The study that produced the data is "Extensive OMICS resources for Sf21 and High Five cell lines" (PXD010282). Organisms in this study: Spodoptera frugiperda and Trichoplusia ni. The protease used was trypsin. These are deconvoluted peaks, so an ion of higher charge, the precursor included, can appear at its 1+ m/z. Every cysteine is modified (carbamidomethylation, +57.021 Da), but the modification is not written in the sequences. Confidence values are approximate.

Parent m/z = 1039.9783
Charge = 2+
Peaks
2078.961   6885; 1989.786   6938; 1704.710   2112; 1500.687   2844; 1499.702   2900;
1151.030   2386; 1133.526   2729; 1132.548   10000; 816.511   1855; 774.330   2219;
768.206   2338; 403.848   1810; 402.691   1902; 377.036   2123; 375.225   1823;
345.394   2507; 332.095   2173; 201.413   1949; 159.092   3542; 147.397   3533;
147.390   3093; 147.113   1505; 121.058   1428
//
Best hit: TTTEFTEHPANASMWVEK
Match confidence: 0.60
Other contenders: -
Measured neutral mass: 2077.942 Da
Marked peaks:
m/z 1132.548: y10
m/z 2078.961: p
m/z 159.092: immonium W
m/z 1499.702: y13
m/z 375.225: y3
m/z 147.113: y1